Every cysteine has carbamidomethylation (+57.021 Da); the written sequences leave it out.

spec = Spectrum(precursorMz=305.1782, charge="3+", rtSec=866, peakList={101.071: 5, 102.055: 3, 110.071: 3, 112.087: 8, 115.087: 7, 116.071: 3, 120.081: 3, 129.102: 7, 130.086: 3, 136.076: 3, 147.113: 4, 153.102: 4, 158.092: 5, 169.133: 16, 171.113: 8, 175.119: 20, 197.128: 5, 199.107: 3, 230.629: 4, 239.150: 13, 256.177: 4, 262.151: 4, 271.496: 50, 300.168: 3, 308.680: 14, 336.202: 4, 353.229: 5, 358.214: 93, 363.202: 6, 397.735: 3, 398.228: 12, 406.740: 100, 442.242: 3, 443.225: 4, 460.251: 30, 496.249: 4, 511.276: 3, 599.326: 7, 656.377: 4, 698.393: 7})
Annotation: y1 +R at 175.119; y2 +S at 262.151; y3 +T at 363.202; y4 +P at 460.251; y4++ at 230.629; y5++ +R at 308.680; y6++ +V at 358.214; y7++ +P at 406.740; y7+++ at 271.496; b2 +TP at 199.107; y1-NH3 at 158.092; y4-H2O at 442.242; y4-NH3 at 443.225; y5-NH3 at 599.326; y5-NH3++ at 300.168; y6-NH3 at 698.393; y7-H2O++ at 397.735; y7-NH3++ at 398.228; a2 at 171.113; internal-PV-CO at 169.133; internal-PV at 197.128; internal-VR at 256.177; internal-PVR at 353.229; Imm-R-NH3 at 112.087
Best candidate: TPVRPTSR [99%]
PTMs: none
Theoretical neutral mass: 912.5141 Da
Precursor error: -1.5 ppm
Backbone bonds with an ion: 7 of 7
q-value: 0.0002
Protein's organism: Chlorella vulgaris
Order not fixed by the main ion series: none

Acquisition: The sample originates from Chlorella vulgaris. The sample: material: whole cells; treatment: spark discharge; extract: pellet; time: directly processed. Peptides were generated by digestion with trypsin. Fragmentation was carried out by HCD, with Q Exactive as the instrument.